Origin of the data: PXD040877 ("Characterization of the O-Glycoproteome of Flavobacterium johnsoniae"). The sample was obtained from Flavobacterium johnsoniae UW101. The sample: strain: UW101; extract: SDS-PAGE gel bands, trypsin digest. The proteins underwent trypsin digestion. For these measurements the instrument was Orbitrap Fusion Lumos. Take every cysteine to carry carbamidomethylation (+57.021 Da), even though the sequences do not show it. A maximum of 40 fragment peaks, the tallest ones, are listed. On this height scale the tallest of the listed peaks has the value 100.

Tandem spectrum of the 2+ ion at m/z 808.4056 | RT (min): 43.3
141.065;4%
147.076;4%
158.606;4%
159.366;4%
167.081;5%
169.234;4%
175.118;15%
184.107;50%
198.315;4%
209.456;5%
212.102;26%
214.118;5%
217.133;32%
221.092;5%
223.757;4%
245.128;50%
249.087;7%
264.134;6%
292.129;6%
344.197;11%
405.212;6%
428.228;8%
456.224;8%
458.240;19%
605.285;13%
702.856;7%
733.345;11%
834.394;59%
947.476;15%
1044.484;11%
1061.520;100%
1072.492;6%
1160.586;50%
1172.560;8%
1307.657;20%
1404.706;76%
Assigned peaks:
175.118	y1
405.212	y3
605.285	y5
733.345	y6
834.394	y7
947.476	y8
1061.520	y9
1160.586	y10
1307.657	y11
1404.706	y12
702.856	y12(2+)
141.065	b1
212.102	b2
456.224	b4
1044.484	y9-17
292.129	b3-17
184.107	a2
428.228	a4
214.118	int(VN)
217.133	int(PF-28)
245.128	int(PF)
344.197	int(PFV)
458.240	int(PFVN)
Top candidate: [+26.0157]-NAPFVNITQAETER - 85% / other - 15%
Error: -2.2 ppm | Bonds covered: 11 of 13 | Protein match: Candidate bifunctional family GT51 beta-glycosyltransferase/PBP transpeptidase (Candidate murein polymerase) Glycosyltransferase family 51 (Fjoh_0889, A5FLJ8) | Protein positions: 349-362 | Measured neutral mass: 1614.797 Da | Residues the ladder does not order: A10-E11, T12-E13